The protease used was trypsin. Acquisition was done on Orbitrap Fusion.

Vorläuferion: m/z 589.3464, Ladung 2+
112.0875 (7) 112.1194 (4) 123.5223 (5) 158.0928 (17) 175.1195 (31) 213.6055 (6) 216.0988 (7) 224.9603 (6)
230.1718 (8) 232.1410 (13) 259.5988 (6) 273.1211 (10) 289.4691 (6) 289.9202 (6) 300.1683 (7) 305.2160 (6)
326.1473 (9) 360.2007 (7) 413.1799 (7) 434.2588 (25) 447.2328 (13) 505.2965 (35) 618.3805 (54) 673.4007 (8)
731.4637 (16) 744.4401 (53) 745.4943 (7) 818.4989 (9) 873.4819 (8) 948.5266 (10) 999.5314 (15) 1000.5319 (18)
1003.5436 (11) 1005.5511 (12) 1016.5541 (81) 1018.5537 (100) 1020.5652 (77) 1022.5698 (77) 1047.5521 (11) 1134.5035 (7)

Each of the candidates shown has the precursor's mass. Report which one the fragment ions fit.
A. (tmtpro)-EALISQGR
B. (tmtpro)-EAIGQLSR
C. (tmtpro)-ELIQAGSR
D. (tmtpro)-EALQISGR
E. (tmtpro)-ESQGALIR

Answer: A ((tmtpro)-EALISQGR). In terms of matched b and y ions, the counts are 11 for A, 6 for B, 3 for C, 7 for D and 3 for E.

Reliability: very high
Marked peaks: R-NH3 immonium = 112.0875, y1-NH3 = 158.0928, y1 = 175.1195, y2 = 232.1410, int(SQG) = 273.1211, whole tag = 305.2160, y3 = 360.2007, b1 = 434.2588, y4 = 447.2328, b2 = 505.2965, b3 = 618.3805, y6 = 673.4007, b4 = 731.4637, y7 = 744.4401, b5 = 818.4989